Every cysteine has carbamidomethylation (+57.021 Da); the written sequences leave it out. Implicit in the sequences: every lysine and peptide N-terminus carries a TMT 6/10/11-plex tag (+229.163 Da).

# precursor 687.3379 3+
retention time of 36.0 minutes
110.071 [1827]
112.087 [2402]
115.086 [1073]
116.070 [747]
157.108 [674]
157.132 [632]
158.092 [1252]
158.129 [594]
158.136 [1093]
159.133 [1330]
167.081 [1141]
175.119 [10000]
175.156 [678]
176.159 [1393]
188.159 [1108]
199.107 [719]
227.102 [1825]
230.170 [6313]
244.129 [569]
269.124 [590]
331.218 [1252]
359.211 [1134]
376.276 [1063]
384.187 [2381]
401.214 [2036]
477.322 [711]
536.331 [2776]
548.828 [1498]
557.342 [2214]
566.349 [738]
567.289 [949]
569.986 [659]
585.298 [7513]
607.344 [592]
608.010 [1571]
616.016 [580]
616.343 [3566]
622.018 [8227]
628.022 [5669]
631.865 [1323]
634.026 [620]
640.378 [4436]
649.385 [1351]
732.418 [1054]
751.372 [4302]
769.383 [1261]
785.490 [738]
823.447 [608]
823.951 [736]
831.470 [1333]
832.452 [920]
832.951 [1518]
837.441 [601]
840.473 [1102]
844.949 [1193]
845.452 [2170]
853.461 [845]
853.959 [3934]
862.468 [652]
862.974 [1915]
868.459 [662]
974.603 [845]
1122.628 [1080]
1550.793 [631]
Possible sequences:
  EKS(+79.97)ATRPS(+79.97)PSPER (prob. 55%)
  EKSAT(+79.97)RPS(+79.97)PSPER (prob. 35%)
From protein: Serine/arginine repetitive matrix protein 2 (SRRM2, Q9UQ35)
Residues: 344-356
Precursor neutral mass: 2058.992 Da
Fragment ions for the leading candidate:
110.071 [1827] "?"
112.087 [2402] "immonium R-NH3"
115.086 [1073] "?"
116.070 [747] "?"
157.108 [674] "y1-H2O+"
157.132 [632] "?"
158.092 [1252] "y1-NH3+"
158.129 [594] "?"
158.136 [1093] "?"
159.133 [1330] "?"
167.081 [1141] "?"
175.119 [10000] "y1+"
175.156 [678] "?"
176.159 [1393] "?"
188.159 [1108] "?"
199.107 [719] "?"
227.102 [1825] "?"
230.170 [6313] "intact tag"
244.129 [569] "?"
269.124 [590] "?"
331.218 [1252] "a1+"
359.211 [1134] "b1+"
376.276 [1063] "?"
384.187 [2381] "y3-NH3+"
401.214 [2036] "y3+"
477.322 [711] "?"
536.331 [2776] "?"
548.828 [1498] "?"
557.342 [2214] "b6-H3PO4++"
566.349 [738] "?"
567.289 [949] "y5-H2O+"
569.986 [659] "?"
585.298 [7513] "y5+"
607.344 [592] "?"
608.010 [1571] "?"
616.016 [580] "?"
616.343 [3566] "?"
622.018 [8227] "?"
628.022 [5669] "?"
631.865 [1323] "?"
634.026 [620] "?"
640.378 [4436] "?"
649.385 [1351] "?"
732.418 [1054] "?"
751.372 [4302] "y7-H3PO4+"
769.383 [1261] "?"
785.490 [738] "b3-H3PO4+"
823.447 [608] "?"
823.951 [736] "?"
831.470 [1333] "?"
832.452 [920] "?"
832.951 [1518] "?"
837.441 [601] "?"
840.473 [1102] "?"
844.949 [1193] "?"
845.452 [2170] "?"
853.461 [845] "?"
853.959 [3934] "?"
862.468 [652] "?"
862.974 [1915] "?"
868.459 [662] "?"
974.603 [845] "?"
1122.628 [1080] "?"
1550.793 [631] "?"

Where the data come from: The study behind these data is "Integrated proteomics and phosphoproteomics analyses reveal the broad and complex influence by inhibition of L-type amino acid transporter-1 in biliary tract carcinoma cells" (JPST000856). In terms of species, the sample is from Homo sapiens. Enzyme used for proteolysis: trypsin. The instrument in this experiment was Q Exactive.